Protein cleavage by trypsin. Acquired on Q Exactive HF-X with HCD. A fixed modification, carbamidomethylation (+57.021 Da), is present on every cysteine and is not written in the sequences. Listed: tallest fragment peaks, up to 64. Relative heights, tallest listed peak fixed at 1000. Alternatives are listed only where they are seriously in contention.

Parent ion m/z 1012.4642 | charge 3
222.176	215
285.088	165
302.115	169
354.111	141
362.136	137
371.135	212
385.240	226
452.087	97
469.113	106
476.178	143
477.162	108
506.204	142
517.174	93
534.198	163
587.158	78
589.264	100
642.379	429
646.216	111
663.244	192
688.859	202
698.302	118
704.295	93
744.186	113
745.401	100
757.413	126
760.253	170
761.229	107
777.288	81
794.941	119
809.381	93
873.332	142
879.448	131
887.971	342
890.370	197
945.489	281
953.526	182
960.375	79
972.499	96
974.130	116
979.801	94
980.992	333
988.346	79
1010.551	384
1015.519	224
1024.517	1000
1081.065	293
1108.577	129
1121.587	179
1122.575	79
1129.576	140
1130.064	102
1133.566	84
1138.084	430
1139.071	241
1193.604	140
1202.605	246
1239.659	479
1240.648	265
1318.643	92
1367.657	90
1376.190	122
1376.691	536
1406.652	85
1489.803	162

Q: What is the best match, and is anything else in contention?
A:
1. WDS[Phospho]YENLSADGEVLHTQGPVDGSLYAK[Label:2H(4)], firm, 99%

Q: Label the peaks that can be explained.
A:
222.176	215 y2
285.088	165 ?
302.115	169 b2
354.111	141 ?
362.136	137 ?
371.135	212 b3-H3PO4
385.240	226 y3
452.087	97 ?
469.113	106 b3
476.178	143 ?
477.162	108 ?
506.204	142 ?
517.174	93 ?
534.198	163 b4-H3PO4
587.158	78 ?
589.264	100 ?
642.379	429 y6
646.216	111 ?
663.244	192 b5-H3PO4
688.859	202 y13++
698.302	118 ?
704.295	93 ?
744.186	113 ?
745.401	100 y14++
757.413	126 y7
760.253	170 ?
761.229	107 b5
777.288	81 b6-H3PO4
794.941	119 y15++
809.381	93 ?
873.332	142 ?
879.448	131 y17-NH3++
887.971	342 y17++
890.370	197 b7-H3PO4
945.489	281 y18++
953.526	182 y9
960.375	79 ?
972.499	96 y19-NH3++
974.130	116 ?
979.801	94 p-H3PO4+++
980.992	333 y19++
988.346	79 b7
1010.551	384 y10
1015.519	224 y20-H2O++
1024.517	1000 y20++
1081.065	293 y21++
1108.577	129 ?
1121.587	179 y11-NH3
1122.575	79 ?
1129.576	140 y22-NH3++
1130.064	102 ?
1133.566	84 ?
1138.084	430 y22++
1139.071	241 ?
1193.604	140 y23-H2O++
1202.605	246 y23++
1239.659	479 y12
1240.648	265 ?
1318.643	92 y25-H3PO4++
1367.657	90 y25++
1376.190	122 ?
1376.691	536 ?
1406.652	85 ?
1489.803	162 y14

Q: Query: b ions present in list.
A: b2, b3, b5 and b7.

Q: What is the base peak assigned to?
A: The ion observed at m/z 1024.517 is y20++. It represents the last 20 residues (SADGEVLHTQGPVDGSLYAK), charge 2+.

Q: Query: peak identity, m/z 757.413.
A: Peak m/z 757.413 -> y7: the last 7 residues (DGSLYAK), charge 1+.

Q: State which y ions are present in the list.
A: y2, y3, y6, y7, y9, y10, y12, y13, y14, y15, y17, y18, y19, y20, y21, y22, y23 and y25.